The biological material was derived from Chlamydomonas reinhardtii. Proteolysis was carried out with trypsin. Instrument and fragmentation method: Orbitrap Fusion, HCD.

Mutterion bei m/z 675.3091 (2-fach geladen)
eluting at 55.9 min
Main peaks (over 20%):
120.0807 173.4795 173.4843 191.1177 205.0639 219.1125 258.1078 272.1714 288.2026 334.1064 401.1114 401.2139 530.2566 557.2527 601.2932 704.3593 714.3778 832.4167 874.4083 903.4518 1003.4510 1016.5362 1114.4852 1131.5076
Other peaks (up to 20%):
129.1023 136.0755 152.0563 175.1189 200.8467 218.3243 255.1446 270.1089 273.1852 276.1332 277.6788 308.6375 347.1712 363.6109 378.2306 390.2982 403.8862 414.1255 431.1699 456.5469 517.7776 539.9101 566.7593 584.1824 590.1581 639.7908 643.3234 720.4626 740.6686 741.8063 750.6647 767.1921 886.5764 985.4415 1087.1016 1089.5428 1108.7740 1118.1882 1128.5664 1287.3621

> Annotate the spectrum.
ion	m/z
y1 +R	175.1189
y2 +P	272.1714
y3 +E	401.2139
y4 +E	530.2566
y5 +A	601.2932
y6 +L	714.3778
y7 +C[Carbamidomethyl]	874.4083
y8 +E	1003.4510
y9 +Q	1131.5076
y10++ +F	639.7908
b2 +AF	219.1125
b3 +Q	347.1712
y2-NH3	255.1446
y8-H2O	985.4415
y9-NH3	1114.4852
y9-H2O++	557.2527
a2	191.1177
internal QE	258.1078
internal FQ	276.1332
imm. F	120.0807

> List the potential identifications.
AFQEC[Carbamidomethyl]LAEEPR
Assignment confidence: very high, 99%
Also possible: none
Probable co-eluting peptide: M[Oxidation]GELAQTAEDIR [z=2] - b2 205.0639, y2 288.2026, b3 334.1064, y6 704.3593, y7 832.4167, y8 903.4518, y9 1016.5362